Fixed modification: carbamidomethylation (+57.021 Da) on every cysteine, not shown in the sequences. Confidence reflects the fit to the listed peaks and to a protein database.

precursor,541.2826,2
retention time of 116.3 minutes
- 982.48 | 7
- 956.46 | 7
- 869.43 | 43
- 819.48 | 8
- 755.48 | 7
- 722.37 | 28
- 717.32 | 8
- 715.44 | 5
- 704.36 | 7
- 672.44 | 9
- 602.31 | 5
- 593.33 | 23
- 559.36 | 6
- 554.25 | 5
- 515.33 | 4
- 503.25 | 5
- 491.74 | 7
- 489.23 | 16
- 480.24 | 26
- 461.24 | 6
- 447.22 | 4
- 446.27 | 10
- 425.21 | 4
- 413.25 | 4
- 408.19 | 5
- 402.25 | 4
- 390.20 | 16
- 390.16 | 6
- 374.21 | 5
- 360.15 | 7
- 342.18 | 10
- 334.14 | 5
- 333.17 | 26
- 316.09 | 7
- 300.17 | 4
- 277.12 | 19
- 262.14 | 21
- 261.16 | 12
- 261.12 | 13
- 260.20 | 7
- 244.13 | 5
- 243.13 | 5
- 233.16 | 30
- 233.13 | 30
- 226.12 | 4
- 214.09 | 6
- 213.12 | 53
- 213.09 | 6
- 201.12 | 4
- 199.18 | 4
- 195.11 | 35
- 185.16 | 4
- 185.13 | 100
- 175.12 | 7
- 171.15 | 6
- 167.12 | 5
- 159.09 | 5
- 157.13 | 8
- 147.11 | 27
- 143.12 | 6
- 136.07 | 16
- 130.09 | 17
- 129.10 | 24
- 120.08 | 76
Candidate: [+26.0157]-VSFELFADK
Assignment confidence: probable, 85%
Other contenders: -
Mods: an acetaldehyde adduct on the N-terminus
Error: +1.4 ppm
Explained intensity: 71%
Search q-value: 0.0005
Source protein: Peptidyl-prolyl cis-trans isomerase A (PPIA, P62937)
Species: Homo sapiens
Observed mass: 1080.551 Da
Stretches of unproven order: none
Ions assigned: 120.08 [Imm-F], 129.10 [y1-H2O], 130.09 [y1-NH3], 147.11 [y1], 185.13 [a2], 195.11 [b2-H2O], 213.12 [b2], 233.16 [internal-LF-CO], 243.13 [internal-EL], 244.13 [y2-H2O], 261.16 [internal-LF], 262.14 [y2], 277.12 [internal-FE], 333.17 [y3], 334.14 [internal-FAD], 342.18 [b3-H2O], 390.20 [internal-FEL], 447.22 [internal-LFAD], 461.24 [a4], 480.24 [y4], 489.23 [b4], 593.33 [y5], 602.31 [b5], 704.36 [y6-H2O], 722.37 [y6], 869.43 [y7], 956.46 [y8]

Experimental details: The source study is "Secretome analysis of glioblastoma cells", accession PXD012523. Biological source: Homo sapiens. Sample conditions: strain: LN308 glioblastoma cell line; material: conditioned medium (secretome); medium: serum-free DMEM; extract: ethanol-precipitated proteins, tryptic digest. The proteins were cleaved with trypsin. Acquired on Q Exactive with HCD.